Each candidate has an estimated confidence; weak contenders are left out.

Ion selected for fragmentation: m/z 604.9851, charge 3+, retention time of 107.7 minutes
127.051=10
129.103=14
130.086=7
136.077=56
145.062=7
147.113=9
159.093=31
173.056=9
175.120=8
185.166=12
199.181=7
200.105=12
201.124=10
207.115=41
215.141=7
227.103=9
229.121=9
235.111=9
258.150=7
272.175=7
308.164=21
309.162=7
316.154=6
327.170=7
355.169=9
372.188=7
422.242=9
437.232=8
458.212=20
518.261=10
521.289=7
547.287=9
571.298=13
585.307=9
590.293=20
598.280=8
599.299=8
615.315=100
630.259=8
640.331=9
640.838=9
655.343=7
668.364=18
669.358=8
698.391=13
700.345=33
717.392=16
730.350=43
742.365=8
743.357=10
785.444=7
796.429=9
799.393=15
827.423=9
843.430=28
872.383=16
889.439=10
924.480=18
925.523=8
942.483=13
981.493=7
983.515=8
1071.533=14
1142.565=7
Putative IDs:
1) AYWLHAFPELYFQK [0.99]
Modified residues: none; Molecular formula: C92H121N19O20; Theoretical neutral mass: 1811.9035 Da; Cleavages seen: 9 of 13; Protein: Translocating chain-associated membrane protein 1 (TRAM1, Q15629); Residues: 174-187; Species: Homo sapiens; Peptide ends: one end was not made by the enzyme
Assignments:
  147.113 y1
  422.242 y3
  585.307 y4
  698.391 y5
  827.423 y6
  924.480 y7
  1071.533 y8
  640.331 y10++
  235.111 b2
  742.365 b6
  889.439 b7
  129.103 y1-H2O
  130.086 y1-NH3
  258.150 y2-NH3
  327.170 b5-H2O++
  207.115 a2
  599.299 precursor-NH3+++
  437.232 int(WLH)
  136.077 Y immonium
  159.093 W immonium
  640.838 y10++ isotope

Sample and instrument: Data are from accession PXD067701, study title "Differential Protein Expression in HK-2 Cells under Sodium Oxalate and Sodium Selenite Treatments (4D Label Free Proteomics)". This sample is of Homo sapiens origin. Conditions of this sample: strain: HK-2; material: cells. The proteins underwent trypsin digestion. Spectra from Q Exactive, fragmentation method HCD.